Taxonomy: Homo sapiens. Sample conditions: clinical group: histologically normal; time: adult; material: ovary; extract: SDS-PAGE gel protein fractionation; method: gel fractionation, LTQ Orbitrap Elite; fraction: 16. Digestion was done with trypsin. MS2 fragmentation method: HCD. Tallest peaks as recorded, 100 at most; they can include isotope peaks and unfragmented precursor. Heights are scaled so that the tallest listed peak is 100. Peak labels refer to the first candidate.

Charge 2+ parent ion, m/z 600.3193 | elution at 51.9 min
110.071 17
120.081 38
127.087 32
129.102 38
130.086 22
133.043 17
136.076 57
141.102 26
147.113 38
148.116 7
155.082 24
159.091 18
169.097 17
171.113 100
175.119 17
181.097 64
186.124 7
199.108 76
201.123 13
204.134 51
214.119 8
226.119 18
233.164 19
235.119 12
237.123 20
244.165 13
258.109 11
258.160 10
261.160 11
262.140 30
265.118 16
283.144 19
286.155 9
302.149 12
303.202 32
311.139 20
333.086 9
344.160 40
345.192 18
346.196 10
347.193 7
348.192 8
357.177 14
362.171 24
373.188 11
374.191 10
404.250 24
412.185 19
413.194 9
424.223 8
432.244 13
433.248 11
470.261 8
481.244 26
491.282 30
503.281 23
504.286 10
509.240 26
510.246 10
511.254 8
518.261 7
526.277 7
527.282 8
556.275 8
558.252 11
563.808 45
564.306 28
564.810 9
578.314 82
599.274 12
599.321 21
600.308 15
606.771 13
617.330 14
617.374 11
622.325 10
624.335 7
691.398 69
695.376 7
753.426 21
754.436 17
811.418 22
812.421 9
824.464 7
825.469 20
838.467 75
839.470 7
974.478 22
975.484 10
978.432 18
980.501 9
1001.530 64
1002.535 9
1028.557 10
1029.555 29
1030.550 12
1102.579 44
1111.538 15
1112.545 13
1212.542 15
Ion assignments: 147.113 = y1 | 204.134 = y2 | 303.202 = y3 | 404.250 = y4 | 491.282 = y5 | 578.314 = y6 | 691.398 = y7 | 838.467 = y8 | 1001.530 = y9 | 1102.579 = y10 | 199.108 = b2 | 362.171 = b3 | 509.240 = b4 | 622.325 = b5 | 129.102 = y1-H2O | 130.086 = y1-NH3 | 186.124 = y2-H2O | 181.097 = b2-H2O | 344.160 = b3-H2O | 171.113 = a2 | 481.244 = a4 | 201.123 = IS internal | 233.164 = FI-CO internal | 237.123 = TY-CO internal | 261.160 = FI internal | 265.118 = TY internal | 283.144 = YF-CO internal | 311.139 = YF internal | 348.192 = FIS internal | 412.185 = TYF internal | 424.223 = YFI internal | 511.254 = YFIS internal | 120.081 = imm. F | 136.076 = imm. Y | 148.116 = y1 isotope | 510.246 = b4 isotope | 839.470 = y8 isotope | 1002.535 = y9 isotope
Match: PTYFISSTVGK (confidence 99%)
Molecular formula: C56H86N12O17; Calculated mass: 1198.6234 Da; Organism: Homo sapiens; Neutral mass: 1198.624 Da